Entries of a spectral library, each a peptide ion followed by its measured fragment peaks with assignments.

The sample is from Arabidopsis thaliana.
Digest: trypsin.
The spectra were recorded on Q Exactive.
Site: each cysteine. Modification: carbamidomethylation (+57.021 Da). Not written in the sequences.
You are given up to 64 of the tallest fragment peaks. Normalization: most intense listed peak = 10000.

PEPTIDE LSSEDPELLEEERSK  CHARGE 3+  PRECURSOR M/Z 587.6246
mz=519.294, ab=810, ann=y4
mz=541.806, ab=508
mz=551.619, ab=342
mz=592.302, ab=392
mz=601.999, ab=524
mz=606.320, ab=683, ann=y10-H2O(2+)
mz=615.327, ab=10000, ann=y10(2+)
mz=639.871, ab=3530
mz=644.678, ab=567
mz=648.332, ab=1625, ann=y5
mz=650.682, ab=449
mz=657.340, ab=410
mz=672.846, ab=3657, ann=y11(2+)
mz=674.370, ab=706
mz=688.354, ab=396
mz=697.386, ab=607
mz=701.354, ab=366
mz=718.850, ab=415
mz=729.362, ab=607
mz=737.355, ab=928, ann=y12(2+)
mz=744.370, ab=377
mz=753.924, ab=493
mz=758.336, ab=963
mz=777.376, ab=3887, ann=y6
mz=780.879, ab=3677, ann=y13(2+)
mz=815.882, ab=394, ann=y14-NH3(2+)
mz=824.393, ab=4536, ann=y14(2+)
mz=872.432, ab=896
mz=890.461, ab=5054, ann=y7
mz=1003.544, ab=3230, ann=y8
mz=1132.583, ab=1833, ann=y9
mz=1229.642, ab=6143, ann=y10
ID confidence: very strong, 99%

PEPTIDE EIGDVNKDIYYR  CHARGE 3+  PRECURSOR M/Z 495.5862
mz=423.238, ab=5508
mz=486.252, ab=2515, ann=y7(2+)
mz=501.250, ab=7974, ann=y3
mz=536.328, ab=2817
mz=589.295, ab=3484
mz=600.305, ab=3696
mz=607.359, ab=3604
mz=614.337, ab=5181, ann=y4
mz=621.810, ab=10000, ann=y10(2+)
mz=690.390, ab=2917
mz=729.363, ab=9038, ann=y5
mz=853.409, ab=3491, ann=b8-H2O
mz=857.450, ab=3762, ann=y6
mz=971.495, ab=4556, ann=y7
ID confidence: very strong, 99%

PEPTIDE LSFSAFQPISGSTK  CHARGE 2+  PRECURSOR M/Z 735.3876
mz=343.157, ab=956
mz=409.165, ab=1169
mz=426.197, ab=2019
mz=444.208, ab=936
mz=470.238, ab=790
mz=479.246, ab=1070, ann=y5
mz=490.195, ab=758
mz=506.264, ab=316, ann=b5
mz=522.241, ab=828
mz=539.288, ab=831
mz=553.205, ab=276
mz=557.292, ab=376
mz=575.285, ab=241
mz=585.265, ab=588
mz=603.276, ab=622
mz=626.322, ab=246, ann=y12-H2O(2+)
mz=635.325, ab=373, ann=y12(2+)
mz=642.281, ab=648
mz=653.334, ab=262, ann=b6
mz=671.375, ab=427, ann=y7-H2O
mz=680.287, ab=997
mz=689.385, ab=6665, ann=y7
mz=699.306, ab=2927
mz=704.330, ab=327
mz=721.805, ab=326
mz=726.351, ab=484
mz=730.809, ab=1267
mz=743.373, ab=472
mz=800.415, ab=1654, ann=y8-NH3
mz=806.347, ab=484
mz=808.416, ab=436
mz=810.335, ab=949
mz=814.845, ab=1101
mz=817.445, ab=1938, ann=y8
mz=823.854, ab=2754
mz=828.341, ab=2137
mz=871.390, ab=509
mz=880.396, ab=584
mz=898.316, ab=381
mz=922.947, ab=740
mz=928.482, ab=298
mz=930.918, ab=580
mz=939.377, ab=696
mz=946.486, ab=709
mz=957.392, ab=2230
mz=964.513, ab=5063, ann=y9
mz=979.495, ab=888
mz=984.511, ab=290
mz=1026.417, ab=1016
mz=1028.484, ab=358
mz=1035.548, ab=2549, ann=y10
mz=1044.425, ab=10000
mz=1074.569, ab=430
mz=1088.545, ab=586
mz=1122.582, ab=4431, ann=y11
mz=1157.509, ab=2385
mz=1269.654, ab=1791, ann=y12
mz=1272.537, ab=2169
mz=1341.557, ab=815
mz=1356.677, ab=1368, ann=y13
mz=1359.569, ab=6401
mz=1442.610, ab=766
mz=1460.619, ab=6836
mz=1646.697, ab=1575
ID confidence: very strong, 99%

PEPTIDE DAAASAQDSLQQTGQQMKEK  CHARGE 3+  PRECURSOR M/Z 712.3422
mz=487.239, ab=1086
mz=497.728, ab=2109
mz=520.755, ab=1796
mz=524.737, ab=1277
mz=533.253, ab=6099
mz=535.293, ab=529, ann=y4
mz=550.263, ab=903
mz=556.319, ab=443
mz=570.286, ab=907
mz=581.288, ab=671
mz=589.799, ab=5664
mz=592.324, ab=489
mz=594.796, ab=444, ann=y10-NH3(2+)
mz=609.780, ab=979
mz=637.830, ab=1135
mz=646.340, ab=3455
mz=653.370, ab=918
mz=663.351, ab=471, ann=y5
mz=702.869, ab=2443
mz=739.351, ab=532
mz=760.869, ab=1541, ann=y13(2+)
mz=816.390, ab=2844, ann=y14-NH3(2+)
mz=824.900, ab=1876, ann=y14(2+)
mz=825.406, ab=2756, ann=y14(2+) iso1
mz=839.474, ab=654
mz=848.430, ab=3284, ann=y7
mz=860.421, ab=3857, ann=y15(2+)
mz=868.417, ab=1552
mz=893.466, ab=1437
mz=894.439, ab=2661
mz=895.939, ab=1219
mz=903.939, ab=10000, ann=y16(2+)
mz=922.437, ab=978
mz=930.439, ab=1401, ann=b18(2+)
mz=939.461, ab=5010, ann=y17(2+)
mz=949.479, ab=3831, ann=y8
mz=953.471, ab=2913
mz=968.518, ab=2598
mz=974.972, ab=3599, ann=y18(2+)
mz=981.498, ab=1785
mz=1040.505, ab=7427
mz=1060.517, ab=1337, ann=y9-NH3
mz=1077.541, ab=3193, ann=y9
mz=1081.599, ab=3250
mz=1139.566, ab=1349
mz=1188.565, ab=1202, ann=y10-NH3
mz=1205.593, ab=4800, ann=y10
mz=1237.686, ab=2367
mz=1520.737, ab=2700, ann=y13
ID confidence: very strong, 99%